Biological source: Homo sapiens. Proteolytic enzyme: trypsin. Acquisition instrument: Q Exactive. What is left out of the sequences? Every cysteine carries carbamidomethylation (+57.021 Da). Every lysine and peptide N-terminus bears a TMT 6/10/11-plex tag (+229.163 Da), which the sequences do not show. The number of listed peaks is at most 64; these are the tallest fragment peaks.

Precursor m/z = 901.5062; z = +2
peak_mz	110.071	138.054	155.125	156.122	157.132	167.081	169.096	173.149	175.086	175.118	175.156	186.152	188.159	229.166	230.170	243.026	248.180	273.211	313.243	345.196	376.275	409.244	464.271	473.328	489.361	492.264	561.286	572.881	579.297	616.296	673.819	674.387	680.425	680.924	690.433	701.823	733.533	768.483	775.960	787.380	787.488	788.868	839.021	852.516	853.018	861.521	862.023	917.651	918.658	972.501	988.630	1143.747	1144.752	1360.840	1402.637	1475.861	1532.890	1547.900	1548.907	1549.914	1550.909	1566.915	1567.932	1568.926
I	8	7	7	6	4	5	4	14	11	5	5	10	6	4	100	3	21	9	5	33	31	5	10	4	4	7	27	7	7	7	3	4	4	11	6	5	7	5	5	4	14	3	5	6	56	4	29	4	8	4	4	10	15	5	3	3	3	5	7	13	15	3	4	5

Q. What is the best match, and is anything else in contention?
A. DFS[Phospho]PEALKK, probability 99%

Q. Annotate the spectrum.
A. 230.170 = whole tag, 345.196 = b1, 376.275 = y1, 561.286 = b3-H3PO4, 464.271 = a2, 1143.747 = y6, 492.264 = b2, 733.533 = y2, 852.516 = precursor-H3PO4^2, 768.483 = int PEALK, 787.380 = b5-H3PO4, 917.651 = y4, 680.425 = y8-H3PO4^2

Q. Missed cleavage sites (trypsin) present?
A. It contains 1, located after K8.

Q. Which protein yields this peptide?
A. Eukaryotic translation initiation factor 3 subunit H (EIF3H, O15372), residues 181 to 189.

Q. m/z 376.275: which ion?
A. It is y1 at m/z 376.275: the last residue (K), charge 1+.

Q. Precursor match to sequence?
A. Error -0.9 ppm vs. calculated m/z 901.5070.